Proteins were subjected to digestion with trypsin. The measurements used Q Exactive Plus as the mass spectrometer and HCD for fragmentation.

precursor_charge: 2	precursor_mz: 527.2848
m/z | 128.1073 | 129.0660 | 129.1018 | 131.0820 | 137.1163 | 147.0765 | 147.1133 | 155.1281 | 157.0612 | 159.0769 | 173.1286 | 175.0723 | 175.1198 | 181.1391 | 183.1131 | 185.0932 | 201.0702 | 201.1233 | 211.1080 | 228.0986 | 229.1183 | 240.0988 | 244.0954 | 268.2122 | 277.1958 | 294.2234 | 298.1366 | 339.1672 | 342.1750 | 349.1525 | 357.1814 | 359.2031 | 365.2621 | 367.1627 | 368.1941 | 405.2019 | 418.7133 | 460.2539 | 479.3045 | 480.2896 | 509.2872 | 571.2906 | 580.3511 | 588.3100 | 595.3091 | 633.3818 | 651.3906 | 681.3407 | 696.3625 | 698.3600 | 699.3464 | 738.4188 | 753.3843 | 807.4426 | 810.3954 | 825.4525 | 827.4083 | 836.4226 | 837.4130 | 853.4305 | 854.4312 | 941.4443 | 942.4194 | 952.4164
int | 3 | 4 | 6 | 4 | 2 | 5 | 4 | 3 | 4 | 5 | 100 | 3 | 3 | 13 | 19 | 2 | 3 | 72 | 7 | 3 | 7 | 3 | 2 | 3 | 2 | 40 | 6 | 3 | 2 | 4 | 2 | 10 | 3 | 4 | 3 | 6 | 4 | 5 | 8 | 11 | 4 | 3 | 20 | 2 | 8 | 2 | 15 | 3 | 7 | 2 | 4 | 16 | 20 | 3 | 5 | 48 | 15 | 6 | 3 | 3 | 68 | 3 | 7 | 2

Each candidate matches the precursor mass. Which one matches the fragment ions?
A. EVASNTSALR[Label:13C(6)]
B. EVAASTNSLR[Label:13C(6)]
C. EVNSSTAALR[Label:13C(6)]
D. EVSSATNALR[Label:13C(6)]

Option D: EVSSATNALR[Label:13C(6)]. Matched fragment ions of the b and y series: 5 for A, 4 for B, 5 for C and 9 for D.

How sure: almost certain, 99%
Fragment assignments: 201.1233 is a2 | 825.4525 is y8 | 294.2234 is y2 | 580.3511 is y5 | 738.4188 is y7 | 651.3906 is y6 | 181.1391 is y1 | 479.3045 is y4 | 211.1080 is b2-H2O | 229.1183 is b2 | 298.1366 is b3-H2O | 807.4426 is y8-H2O | 365.2621 is y3 | 633.3818 is y6-H2O | 277.1958 is y2-NH3